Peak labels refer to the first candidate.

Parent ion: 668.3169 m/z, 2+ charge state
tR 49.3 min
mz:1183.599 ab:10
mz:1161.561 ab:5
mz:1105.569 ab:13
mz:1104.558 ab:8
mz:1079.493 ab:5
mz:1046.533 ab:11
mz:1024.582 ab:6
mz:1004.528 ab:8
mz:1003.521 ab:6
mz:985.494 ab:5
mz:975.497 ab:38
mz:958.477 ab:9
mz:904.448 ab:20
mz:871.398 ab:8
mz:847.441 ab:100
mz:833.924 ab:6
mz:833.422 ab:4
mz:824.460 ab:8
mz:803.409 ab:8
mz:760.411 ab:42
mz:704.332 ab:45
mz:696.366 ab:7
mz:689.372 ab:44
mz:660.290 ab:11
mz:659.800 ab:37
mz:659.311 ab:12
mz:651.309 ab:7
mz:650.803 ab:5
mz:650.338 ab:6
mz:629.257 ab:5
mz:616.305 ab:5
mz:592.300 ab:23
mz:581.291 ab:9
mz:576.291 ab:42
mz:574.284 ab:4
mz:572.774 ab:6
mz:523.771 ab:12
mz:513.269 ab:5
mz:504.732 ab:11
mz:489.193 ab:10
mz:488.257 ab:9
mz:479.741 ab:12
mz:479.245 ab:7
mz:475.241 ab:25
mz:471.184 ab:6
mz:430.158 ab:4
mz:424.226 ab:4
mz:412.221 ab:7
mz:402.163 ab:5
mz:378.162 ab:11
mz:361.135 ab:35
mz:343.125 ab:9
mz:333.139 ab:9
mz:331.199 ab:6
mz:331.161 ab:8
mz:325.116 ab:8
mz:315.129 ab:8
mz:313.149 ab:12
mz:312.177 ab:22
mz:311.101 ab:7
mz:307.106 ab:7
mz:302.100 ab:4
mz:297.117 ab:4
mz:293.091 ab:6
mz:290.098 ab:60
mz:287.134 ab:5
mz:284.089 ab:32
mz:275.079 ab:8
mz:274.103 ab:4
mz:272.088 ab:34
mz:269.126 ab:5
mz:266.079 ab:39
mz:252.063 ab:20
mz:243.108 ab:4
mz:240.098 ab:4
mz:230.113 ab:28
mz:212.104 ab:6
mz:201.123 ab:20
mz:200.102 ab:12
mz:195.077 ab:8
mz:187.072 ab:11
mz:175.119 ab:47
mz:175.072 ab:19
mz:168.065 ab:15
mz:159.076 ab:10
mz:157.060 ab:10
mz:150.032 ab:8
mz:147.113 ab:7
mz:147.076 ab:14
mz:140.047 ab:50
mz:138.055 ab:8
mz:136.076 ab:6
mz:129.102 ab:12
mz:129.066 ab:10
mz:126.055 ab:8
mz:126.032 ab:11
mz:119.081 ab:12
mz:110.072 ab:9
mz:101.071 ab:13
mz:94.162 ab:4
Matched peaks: y1 175.119 | y2 312.177 | y3 475.241 | y4 576.291 | y5 689.372 | y6 760.411 | y7 847.441 | y7++ 424.226 | y8 975.497 | y8++ 488.257 | y9 1046.533 | y9++ 523.771 | y10 1161.561 | y10++ 581.291 | b2 175.072 | b3 290.098 | b4 361.135 | b5 489.193 | y8-NH3 958.477 | y8-H2O++ 479.245 | y8-NH3++ 479.741 | y10-NH3++ 572.774 | b2-H2O 157.060 | b3-H2O 272.088 | b4-H2O 343.125 | b5-H2O 471.184 | b7-H2O 629.257 | a2 147.076 | a4 333.139 | parent-H2O++ 659.311 | parent-NH3++ 659.800 | int(SA) 159.076 | int(DA) 187.072 | int(AQ) 200.102 | int(AQS-H2O) 269.126 | int(SDA) 274.103 | int(AQS) 287.134 | int(DAQ) 315.129 | int(SDAQ) 402.163 | Imm-Q 101.071 | Imm-H 110.072 | Imm-Y 136.076
Sequence: SSDAQSALTYHR
Confidence: very high
Modified residues: none
Calculated monoisotopic mass: 1334.6215 Da
Share of listed intensity explained: 55%
Bonds covered: 10 of 11
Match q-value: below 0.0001
Organism: Nematostella vectensis
Measured neutral mass: 1334.619 Da
Order not shown by the fragments: none

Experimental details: The sample was sourced from Nematostella vectensis. Proteins were cut into peptides with trypsin. Instrument: Q Exactive, HCD.